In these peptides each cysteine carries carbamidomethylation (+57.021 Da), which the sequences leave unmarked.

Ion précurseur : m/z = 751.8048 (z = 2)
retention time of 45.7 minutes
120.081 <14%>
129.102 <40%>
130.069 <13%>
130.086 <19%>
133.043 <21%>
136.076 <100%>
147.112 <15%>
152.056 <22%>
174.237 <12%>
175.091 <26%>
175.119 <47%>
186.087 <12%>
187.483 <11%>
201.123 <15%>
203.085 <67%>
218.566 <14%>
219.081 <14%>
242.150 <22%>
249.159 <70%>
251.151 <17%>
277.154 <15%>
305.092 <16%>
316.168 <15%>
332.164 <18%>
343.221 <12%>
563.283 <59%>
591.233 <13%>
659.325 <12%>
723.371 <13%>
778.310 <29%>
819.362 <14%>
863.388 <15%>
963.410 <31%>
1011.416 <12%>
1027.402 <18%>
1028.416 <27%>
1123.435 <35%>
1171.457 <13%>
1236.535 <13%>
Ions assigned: 133.04 [Imm-C(cam)], 175.12 [y1], 219.08 [b2], 332.16 [b3], 1011.42 [y9], 1171.46 [y10]
Shortlist: {"M(+15.99)AICGSCGMMVNR": 0.85}
Modifications: oxidation on M1; Molecular formula: C56H99N19O19S5; Backbone bonds with an ion: 4 of 12; Protein match: Succinate dehydrogenase iron-sulfur subunit (frdB, B4EWY6); Taxon: Proteus mirabilis; Order not shown by the fragments: M1-A2, G5-N12

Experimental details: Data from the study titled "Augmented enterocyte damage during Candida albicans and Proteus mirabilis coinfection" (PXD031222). The study's record names Candida albicans and Proteus mirabilis HI4320. Conditions of this sample: strain: HI4320; medium: KBM cell culture medium; treatment: none (unconditioned medium); time: 5 h. Digestion was done with trypsin. Note that the instrument was Q Exactive HF.